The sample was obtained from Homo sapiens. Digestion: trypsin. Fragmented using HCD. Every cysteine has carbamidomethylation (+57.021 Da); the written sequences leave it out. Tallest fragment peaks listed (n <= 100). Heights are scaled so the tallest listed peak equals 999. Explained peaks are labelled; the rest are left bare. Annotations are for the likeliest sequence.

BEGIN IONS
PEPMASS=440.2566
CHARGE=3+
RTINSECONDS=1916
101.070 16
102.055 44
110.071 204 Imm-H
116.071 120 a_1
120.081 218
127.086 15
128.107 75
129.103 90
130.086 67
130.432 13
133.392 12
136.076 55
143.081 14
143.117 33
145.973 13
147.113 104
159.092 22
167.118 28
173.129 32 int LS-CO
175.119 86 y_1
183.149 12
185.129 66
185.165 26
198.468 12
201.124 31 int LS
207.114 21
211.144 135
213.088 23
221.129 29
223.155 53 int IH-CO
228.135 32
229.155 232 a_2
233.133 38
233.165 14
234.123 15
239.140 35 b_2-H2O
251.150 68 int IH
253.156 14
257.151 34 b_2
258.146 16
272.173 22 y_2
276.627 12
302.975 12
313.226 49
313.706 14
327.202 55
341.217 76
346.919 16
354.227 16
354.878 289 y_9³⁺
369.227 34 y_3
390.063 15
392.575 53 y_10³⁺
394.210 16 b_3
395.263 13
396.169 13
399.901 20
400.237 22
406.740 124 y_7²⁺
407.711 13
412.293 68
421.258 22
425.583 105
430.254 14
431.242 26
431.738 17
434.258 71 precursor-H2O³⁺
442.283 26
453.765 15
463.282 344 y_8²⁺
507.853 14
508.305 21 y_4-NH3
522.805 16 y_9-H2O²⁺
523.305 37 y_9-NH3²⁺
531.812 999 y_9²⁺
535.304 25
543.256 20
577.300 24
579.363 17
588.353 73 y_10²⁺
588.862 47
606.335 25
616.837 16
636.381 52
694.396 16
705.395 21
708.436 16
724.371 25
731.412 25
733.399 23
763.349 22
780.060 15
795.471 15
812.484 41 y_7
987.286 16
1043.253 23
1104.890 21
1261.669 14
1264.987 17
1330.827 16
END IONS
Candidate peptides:
* [Acetyl]-TIHLSSIRPPR (0.99)
Molecular formula: C58H99N19O16 | Calculated monoisotopic mass: 1317.7517 Da | Intensity explained: 55% | Protein: Staphylococcal nuclease domain-containing protein 1 (SND1, Q7KZF4) | Protein positions: 367-377 | Neutral mass: 1317.748 Da | Order taken from the database: S5-R8